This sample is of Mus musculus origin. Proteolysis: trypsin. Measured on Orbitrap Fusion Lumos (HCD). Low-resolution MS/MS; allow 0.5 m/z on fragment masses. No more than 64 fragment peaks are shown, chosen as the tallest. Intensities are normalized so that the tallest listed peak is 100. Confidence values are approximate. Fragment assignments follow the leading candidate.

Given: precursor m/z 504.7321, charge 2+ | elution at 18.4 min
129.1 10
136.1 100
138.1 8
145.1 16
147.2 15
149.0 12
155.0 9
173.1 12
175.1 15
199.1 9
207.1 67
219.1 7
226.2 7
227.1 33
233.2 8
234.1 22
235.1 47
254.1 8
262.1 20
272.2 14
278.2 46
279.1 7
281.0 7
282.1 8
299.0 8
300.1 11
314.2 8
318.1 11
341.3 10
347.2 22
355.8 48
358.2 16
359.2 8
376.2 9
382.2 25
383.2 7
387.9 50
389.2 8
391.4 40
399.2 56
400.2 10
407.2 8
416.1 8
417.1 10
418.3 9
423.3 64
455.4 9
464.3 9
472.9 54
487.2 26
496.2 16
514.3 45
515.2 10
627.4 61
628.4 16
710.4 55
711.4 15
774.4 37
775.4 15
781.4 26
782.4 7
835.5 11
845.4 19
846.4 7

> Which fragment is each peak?
y_1+ (175.1); a_2+ (207.1); b_2+ (235.1); y_2+ (262.1); y_5++ (314.2); b_3+ (382.2); b_3+ iso1 (383.2); y_6++ (387.9); y_3+ (399.2); y_3+ iso1 (400.2); y_7++ (423.3); y_4+ (514.3); y_4+ iso1 (515.2); y_5+ (627.4); y_5+ iso1 (628.4); y_6+ (774.4); y_6+ iso1 (775.4); y_7+ (845.4); y_7+ iso1 (846.4)

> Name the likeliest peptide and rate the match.
YAM[Oxidation]LDHSR
Conf.: 99%
Alternative assignments: none in contention

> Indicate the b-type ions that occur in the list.
b2 and b3.

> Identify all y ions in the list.
y1, y2, y3, y4, y5, y6 and y7.

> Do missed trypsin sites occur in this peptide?
Zero missed sites.

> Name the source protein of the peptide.
Myelin protein P0 (Mpz, P27573), residues 220 to 227.